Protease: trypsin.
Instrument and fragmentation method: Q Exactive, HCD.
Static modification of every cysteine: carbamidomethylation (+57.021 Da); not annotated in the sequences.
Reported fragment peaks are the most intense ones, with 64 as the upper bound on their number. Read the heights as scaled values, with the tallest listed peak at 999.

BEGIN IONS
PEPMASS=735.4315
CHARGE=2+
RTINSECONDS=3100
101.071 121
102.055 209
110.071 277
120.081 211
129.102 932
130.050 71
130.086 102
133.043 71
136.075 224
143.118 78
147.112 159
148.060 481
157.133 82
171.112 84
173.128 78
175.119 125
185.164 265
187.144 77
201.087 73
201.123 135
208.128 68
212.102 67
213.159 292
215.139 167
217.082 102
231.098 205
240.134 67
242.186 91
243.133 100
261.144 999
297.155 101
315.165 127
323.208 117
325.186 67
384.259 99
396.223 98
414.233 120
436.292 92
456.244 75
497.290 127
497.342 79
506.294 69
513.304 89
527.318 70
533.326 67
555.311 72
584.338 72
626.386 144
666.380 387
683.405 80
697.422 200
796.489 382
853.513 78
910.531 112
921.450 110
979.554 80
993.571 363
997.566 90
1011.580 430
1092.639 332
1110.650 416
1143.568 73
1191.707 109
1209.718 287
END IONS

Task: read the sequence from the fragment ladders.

Precursor m/z = 735.4315, charge = 2+, neutral mass = 1468.848 Da.

b series, read from the N-terminus, starting from a proton (1.007):
b2 242.186: +241.179 = a gap, perhaps K + L/I
b4 384.259: +142.073 = possibly A + A
b5 497.342: +113.083 = L/I
b6 626.386: +129.044 = E
b7 697.422: +71.036 = A
b8 796.489: +99.067 = V
b9 853.513: +57.024 = G
b10 910.531: +57.018 = G
b11 1011.580: +101.049 = T
b12 1110.650: +99.070 = V
b13 1209.718: +99.068 = V
The whole peptide (MH+ - H2O) lies 242.13 above the last b ion, matching a gap, perhaps E + L/I, or K + N

Combined: (241.179 Da)(142.073 Da)LEAVGGTVV(242.13 Da). These steps give only the mass of each gap. L = Leu or Ile.

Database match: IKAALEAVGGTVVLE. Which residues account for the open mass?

241.179 = IK (calculated 241.179)
142.073 = AA (calculated 142.074)
242.13 = LE (calculated 242.127)
The peptide's calculated mass is 1468.850 Da.

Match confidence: firm
Fragment annotation:
102.055	immonium E
130.050	y1-H2O
143.118	int AV-CO
148.060	y1
171.112	int AV
173.128	int TV-CO
185.164	int VL-CO
201.087	int EA
201.123	int TV
213.159	int VL
242.186	b2
243.133	y2-H2O
261.144	y2
315.165	int VGGT
384.259	b4
497.290	b11-H2O^2
497.342	b5
506.294	b11^2
626.386	b6
697.422	b7
796.489	b8
853.513	b9
910.531	b10
993.571	b11-H2O
1011.580	b11
1092.639	b12-H2O
1110.650	b12
1191.707	b13-H2O
1209.718	b13